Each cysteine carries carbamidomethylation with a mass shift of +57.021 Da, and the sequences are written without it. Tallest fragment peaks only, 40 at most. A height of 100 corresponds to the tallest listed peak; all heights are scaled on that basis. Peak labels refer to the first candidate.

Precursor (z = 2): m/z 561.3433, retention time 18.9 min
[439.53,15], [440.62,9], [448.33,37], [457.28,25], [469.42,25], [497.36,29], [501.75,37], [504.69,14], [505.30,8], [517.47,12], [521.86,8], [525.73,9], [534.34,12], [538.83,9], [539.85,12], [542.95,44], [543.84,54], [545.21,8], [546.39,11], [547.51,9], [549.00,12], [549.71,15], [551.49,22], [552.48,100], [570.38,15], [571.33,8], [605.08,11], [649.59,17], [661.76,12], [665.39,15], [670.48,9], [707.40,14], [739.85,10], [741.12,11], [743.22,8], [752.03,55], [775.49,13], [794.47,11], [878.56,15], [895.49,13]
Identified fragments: p-H2O 2+ 552.48 | y8 2+ 448.33 | y4 457.28 | y5 570.38 | b6 665.39 | b8 878.56 | y6 707.40 | y8 895.49 | b5-H2O 534.34 | y7 794.47 | y5 M+1 571.33
Rank 1: LLTSHLGRPK (0.99)
Molecular formula: C50H88N16O13
Calculated monoisotopic mass: 1120.6717 Da
Error: +0.3 ppm
Bond coverage: 6 of 9
Measured neutral mass: 1120.672 Da
Specificity: one end was not made by the enzyme

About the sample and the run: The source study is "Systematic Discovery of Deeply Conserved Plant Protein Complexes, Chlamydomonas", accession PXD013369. The sample was taken from Chlamydomonas reinhardtii. Conditions of this sample: run type: fraction series; material: whole cells; fraction: 50. The enzyme used for digestion was trypsin. Fragment ions were generated by CID. Fragment masses are of low resolution, good to about 0.5 m/z.